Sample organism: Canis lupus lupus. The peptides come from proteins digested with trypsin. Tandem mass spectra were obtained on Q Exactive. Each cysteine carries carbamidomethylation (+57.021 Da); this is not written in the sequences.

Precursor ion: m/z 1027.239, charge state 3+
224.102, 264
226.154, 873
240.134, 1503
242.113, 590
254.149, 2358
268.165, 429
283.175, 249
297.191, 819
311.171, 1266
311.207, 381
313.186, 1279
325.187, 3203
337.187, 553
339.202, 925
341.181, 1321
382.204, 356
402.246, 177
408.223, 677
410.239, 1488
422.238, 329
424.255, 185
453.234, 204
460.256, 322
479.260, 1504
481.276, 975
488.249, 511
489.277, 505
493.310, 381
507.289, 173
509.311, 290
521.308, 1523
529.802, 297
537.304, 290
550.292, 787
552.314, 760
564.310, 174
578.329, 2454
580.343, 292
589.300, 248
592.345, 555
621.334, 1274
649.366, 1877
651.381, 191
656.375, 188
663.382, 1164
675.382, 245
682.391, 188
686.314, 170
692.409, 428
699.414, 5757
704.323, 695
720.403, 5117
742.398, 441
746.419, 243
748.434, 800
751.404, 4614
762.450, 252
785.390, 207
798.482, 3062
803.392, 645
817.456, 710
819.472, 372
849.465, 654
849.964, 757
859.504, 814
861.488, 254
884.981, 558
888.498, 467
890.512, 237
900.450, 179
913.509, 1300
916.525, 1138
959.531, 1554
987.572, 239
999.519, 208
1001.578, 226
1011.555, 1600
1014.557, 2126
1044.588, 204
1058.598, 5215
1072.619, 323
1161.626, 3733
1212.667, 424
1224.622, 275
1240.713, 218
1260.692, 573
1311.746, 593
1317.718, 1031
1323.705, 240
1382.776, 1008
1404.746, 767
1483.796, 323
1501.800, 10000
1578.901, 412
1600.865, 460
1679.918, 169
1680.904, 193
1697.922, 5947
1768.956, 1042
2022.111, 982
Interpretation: AAPAPAAAVPAAVPGVAPVPSGVFTDVPISNIR
How sure: near certain, 99%
Monoisotopic mass: 3078.6866 Da
Intensity explained: 80%
Bonds covered: 26 of 32
Protein: Acetyltransferase component of pyruvate dehydrogenase complex (DLAT, A0A8C0NAN7)
Location: 397-429
Protein's organism: Canis lupus
Order not fixed by the main ion series: A1-P3, P14-G15, P28-I29, N31-R33
Interpreted peaks: 402.246 = y3, 489.277 = y4, 699.414 = y6, 798.482 = y7, 913.509 = y8, 1014.557 = y9, 1161.626 = y10, 1260.692 = y11, 1317.718 = y12, 1404.746 = y13, 1501.800 = y14, 751.404 = y14(2+), 1600.865 = y15, 1697.922 = y16, 849.465 = y16(2+), 1768.956 = y17, 884.981 = y17(2+), 2022.111 = y20, 1011.555 = y20(2+), 240.134 = b3, 311.171 = b4, 408.223 = b5, 479.260 = b6, 550.292 = b7, 621.334 = b8, 720.403 = b9, 817.456 = b10, 888.498 = b11, 959.531 = b12, 1058.598 = b13, 1212.667 = b15, 1311.746 = b16, 1382.776 = b17, 1578.901 = b19, 682.391 = y6-NH3, 1483.796 = y14-H2O, 742.398 = y14-H2O(2+), 1679.918 = y16-H2O, 1680.904 = y16-NH3, 283.175 = a4, 692.409 = a9, 224.102 = int. PSG-H2O, 242.113 = int. PSG, 254.149 = int. VPG, 268.165 = int. AVP, 313.186 = int. AAAV, 325.187 = int. AVPG, 337.187 = int. APAP, 339.202 = int. AAVP, 341.181 = int. VPSG, 410.239 = int. PAAAV, 422.238 = int. PGVAP, 488.249 = int. PSGVF, 507.289 = int. PAAAVP, 521.308 = int. PGVAPV, 537.304 = int. PVPSGV, 589.300 = int. PSGVFT, 849.964 = y16(2+) isotope